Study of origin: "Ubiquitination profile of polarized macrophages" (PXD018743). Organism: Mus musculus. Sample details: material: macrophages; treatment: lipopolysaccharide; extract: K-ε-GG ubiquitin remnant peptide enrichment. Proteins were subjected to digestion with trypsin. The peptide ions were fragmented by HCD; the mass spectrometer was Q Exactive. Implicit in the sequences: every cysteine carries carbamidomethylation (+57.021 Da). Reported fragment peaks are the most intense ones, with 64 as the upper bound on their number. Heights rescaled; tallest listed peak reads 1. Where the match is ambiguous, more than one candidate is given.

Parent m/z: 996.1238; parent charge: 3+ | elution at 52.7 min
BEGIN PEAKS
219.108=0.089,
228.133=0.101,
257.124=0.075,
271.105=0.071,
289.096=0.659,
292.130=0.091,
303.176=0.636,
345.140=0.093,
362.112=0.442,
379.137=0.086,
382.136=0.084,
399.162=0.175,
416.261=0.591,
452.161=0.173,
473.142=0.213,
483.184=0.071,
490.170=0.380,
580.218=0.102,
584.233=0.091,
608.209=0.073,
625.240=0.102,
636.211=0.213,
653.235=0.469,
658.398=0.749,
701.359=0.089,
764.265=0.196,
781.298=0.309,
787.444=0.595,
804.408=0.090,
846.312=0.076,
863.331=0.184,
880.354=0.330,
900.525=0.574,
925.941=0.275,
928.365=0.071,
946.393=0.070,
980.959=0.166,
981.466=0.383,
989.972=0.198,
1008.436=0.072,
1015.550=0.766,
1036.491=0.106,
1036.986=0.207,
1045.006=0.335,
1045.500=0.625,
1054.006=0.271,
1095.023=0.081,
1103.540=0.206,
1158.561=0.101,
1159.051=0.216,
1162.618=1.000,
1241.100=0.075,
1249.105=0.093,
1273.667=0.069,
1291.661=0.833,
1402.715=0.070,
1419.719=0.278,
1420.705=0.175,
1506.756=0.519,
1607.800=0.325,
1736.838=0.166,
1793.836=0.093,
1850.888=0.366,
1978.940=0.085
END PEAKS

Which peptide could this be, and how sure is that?
  SNCQYQVQQGGETSQEFDLEK[+114.0429]IQR (high, 99%)

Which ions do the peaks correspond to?
1162.618 (y8); 1291.661 (y9); 1015.550 (y7); 658.398 (y4); 289.096 (int(CQ)); 303.176 (y2); 1045.500 (y17-NH3²⁺); 787.444 (y5); 416.261 (y3); 900.525 (y6); 1506.756 (y11); 653.235 (b5); 362.112 (b3); 981.466 (y16-NH3²⁺); 490.170 (b4); 1850.888 (y15); 1045.006 (y17-H2O²⁺); 880.354 (b7); 1607.800 (y12); 781.298 (b6); 1419.719 (y10); 925.941 (y15²⁺); 1054.006 (y17²⁺); 1159.051 (y19-NH3²⁺); 473.142 (b4-NH3); 636.211 (b5-NH3); 1103.540 (y18²⁺); 989.972 (y16²⁺); 764.265 (b6-NH3); 863.331 (b7-NH3); 452.161 (int(CQY)); 980.959 (y16-H2O²⁺); 1736.838 (y13); 580.218 (int(CQYQ)); 625.240 (a5); 228.133 (int(QV)); 1158.561 (y19-H2O²⁺); 345.140 (int(SQE)); 1249.105 (y20²⁺); 292.130 (int(QY)); 804.408 (y12²⁺); 701.359 (y10-H2O²⁺); 1978.940 (y16); 1095.023 (y18-NH3²⁺); 257.124 (int(QQ))

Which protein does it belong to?
E3 ubiquitin-protein ligase RNF213 (Rnf213, E9Q555), residues 4878 to 4901 (other genes whose proteins hold it: 1).

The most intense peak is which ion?
That's y8 at m/z 1162.618, in other words the last 8 residues (FDLEKIQR), charge 1+.